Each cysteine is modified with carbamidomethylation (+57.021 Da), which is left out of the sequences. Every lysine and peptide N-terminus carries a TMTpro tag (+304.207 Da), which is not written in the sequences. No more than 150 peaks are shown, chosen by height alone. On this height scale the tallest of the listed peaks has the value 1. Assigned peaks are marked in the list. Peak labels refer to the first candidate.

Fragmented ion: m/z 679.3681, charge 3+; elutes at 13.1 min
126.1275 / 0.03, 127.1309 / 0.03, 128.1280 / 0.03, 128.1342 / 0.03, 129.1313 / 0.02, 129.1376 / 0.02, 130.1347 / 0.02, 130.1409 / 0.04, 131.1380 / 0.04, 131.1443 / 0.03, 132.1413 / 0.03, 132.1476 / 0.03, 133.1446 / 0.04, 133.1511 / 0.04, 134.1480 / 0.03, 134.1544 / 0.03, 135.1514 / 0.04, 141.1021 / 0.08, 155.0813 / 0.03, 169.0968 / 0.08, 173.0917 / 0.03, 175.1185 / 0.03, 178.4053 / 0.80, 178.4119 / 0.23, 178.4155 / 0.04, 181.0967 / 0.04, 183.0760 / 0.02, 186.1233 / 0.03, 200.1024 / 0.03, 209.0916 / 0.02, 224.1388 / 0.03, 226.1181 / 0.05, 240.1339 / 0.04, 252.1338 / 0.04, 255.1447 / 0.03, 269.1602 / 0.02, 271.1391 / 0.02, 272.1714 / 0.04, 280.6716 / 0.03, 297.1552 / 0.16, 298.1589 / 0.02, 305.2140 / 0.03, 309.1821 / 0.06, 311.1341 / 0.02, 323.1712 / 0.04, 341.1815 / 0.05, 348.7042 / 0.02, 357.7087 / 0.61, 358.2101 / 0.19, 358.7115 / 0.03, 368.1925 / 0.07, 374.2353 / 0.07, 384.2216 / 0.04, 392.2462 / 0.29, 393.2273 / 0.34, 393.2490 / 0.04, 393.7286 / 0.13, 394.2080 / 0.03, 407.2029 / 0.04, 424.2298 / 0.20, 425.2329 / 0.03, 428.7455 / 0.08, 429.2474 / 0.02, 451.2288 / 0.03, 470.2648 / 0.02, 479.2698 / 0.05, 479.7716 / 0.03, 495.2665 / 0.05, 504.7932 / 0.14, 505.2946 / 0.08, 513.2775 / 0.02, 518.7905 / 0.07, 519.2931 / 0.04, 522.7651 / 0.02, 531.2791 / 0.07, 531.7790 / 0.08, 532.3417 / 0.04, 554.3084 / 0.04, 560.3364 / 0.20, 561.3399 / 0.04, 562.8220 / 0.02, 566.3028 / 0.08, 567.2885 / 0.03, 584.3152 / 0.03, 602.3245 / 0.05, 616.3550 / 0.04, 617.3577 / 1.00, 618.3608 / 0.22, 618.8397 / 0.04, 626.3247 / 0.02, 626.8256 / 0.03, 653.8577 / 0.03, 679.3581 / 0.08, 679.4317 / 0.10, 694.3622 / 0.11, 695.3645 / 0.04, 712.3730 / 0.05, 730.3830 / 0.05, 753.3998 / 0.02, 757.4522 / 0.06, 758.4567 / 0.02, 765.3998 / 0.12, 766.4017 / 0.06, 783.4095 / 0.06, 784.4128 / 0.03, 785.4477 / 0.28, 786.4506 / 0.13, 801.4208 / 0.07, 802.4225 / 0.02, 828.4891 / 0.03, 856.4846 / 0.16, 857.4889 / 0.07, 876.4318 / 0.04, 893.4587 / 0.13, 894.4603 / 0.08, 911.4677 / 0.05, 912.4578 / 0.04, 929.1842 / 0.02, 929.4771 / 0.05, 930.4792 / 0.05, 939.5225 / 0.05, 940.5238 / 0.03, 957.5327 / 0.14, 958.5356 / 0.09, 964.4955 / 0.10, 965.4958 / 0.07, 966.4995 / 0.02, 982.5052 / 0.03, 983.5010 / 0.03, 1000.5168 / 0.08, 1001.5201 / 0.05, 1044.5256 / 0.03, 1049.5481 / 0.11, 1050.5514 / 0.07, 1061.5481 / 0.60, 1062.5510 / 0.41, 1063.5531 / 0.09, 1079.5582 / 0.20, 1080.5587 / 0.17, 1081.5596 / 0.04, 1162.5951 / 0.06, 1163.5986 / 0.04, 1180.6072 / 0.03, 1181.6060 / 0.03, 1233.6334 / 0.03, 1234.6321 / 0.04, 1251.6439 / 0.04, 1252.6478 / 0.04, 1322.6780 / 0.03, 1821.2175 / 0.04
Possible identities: unidentified

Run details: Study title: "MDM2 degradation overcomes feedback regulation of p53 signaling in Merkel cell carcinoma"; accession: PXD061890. The sample was taken from Homo sapiens. Cells lysed in 8 M urea/EPPS, reduced (TCEP), alkylated (iodoacetamide), methanol-chloroform precipitated, trypsin digested, TMT labelled and fractionated; analysed on Orbitrap Fusion Lumos. The protease here was trypsin. MS instrument: Orbitrap Fusion Lumos | fragmentation: HCD.